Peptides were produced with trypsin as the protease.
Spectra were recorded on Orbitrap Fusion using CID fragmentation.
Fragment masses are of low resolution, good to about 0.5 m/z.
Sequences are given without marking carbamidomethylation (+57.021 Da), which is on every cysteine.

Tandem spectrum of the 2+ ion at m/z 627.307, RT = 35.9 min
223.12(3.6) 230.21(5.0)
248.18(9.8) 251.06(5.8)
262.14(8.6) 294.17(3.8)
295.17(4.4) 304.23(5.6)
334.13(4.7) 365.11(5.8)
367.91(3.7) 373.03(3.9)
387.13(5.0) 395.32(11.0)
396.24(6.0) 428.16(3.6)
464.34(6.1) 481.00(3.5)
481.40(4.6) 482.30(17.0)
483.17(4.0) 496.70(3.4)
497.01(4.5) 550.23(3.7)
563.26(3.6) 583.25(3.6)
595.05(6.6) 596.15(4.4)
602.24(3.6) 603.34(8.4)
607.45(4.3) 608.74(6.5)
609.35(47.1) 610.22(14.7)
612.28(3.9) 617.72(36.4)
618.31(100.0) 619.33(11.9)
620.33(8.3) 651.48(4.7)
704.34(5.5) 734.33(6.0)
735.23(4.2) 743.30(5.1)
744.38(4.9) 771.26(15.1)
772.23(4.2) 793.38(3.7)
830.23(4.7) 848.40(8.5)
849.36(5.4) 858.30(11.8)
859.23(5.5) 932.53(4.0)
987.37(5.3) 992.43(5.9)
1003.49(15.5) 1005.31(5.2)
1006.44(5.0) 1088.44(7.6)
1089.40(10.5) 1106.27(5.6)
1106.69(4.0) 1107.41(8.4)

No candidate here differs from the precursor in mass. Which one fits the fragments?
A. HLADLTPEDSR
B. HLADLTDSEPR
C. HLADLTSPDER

A fits best. Matched b and y ions per candidate: 10 for A, 7 for B and 8 for C.

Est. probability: 0.98
Peaks accounted for: a2 = 223.12; b2 = 251.06; y2 = 262.14; a3 = 294.17; b3-H2O = 304.23; b5 = 550.23; y5 = 603.34; p-H2O 2+ = 618.31; b6 = 651.48; y6 = 704.34; y8 = 932.53; b9 = 992.43; y9 = 1003.49